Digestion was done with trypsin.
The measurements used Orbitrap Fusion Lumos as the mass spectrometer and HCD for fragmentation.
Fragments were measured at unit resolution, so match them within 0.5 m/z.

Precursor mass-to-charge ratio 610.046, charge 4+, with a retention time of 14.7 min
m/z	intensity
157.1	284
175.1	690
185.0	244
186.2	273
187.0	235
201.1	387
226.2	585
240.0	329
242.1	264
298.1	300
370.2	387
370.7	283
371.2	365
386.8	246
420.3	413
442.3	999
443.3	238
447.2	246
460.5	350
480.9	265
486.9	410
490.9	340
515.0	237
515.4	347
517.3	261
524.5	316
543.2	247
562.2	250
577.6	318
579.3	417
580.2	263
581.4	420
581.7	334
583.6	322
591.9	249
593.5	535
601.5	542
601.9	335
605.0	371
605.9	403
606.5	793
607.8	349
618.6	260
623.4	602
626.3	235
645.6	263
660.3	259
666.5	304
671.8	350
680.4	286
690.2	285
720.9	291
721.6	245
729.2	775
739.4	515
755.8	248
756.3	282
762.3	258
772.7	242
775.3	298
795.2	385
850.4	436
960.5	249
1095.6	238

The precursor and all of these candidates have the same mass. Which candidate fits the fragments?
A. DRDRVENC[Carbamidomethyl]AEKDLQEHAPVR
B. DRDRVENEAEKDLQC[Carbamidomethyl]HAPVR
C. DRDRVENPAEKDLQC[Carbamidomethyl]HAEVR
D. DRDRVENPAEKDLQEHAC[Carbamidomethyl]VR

Choice B, DRDRVENEAEKDLQC[Carbamidomethyl]HAPVR. The counts of b and y ions that match are 11 for A, 17 for B, 6 for C and 6 for D.

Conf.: 99%
Fragment annotation:
* 157.1 = y1-H2O+
* 175.1 = y1+
* 186.2 = y3++
* 371.2 = y3+
* 442.3 = y4+
* 490.9 = y8++
* 524.5 = b13+++
* 543.2 = b4+ or b9++
* 579.3 = y5+
* 605.9 = precursor-H2O++++
* 607.8 = b10++
* 671.8 = b11++
* 729.2 = b12++
* 739.4 = y6+
* 1095.6 = y9+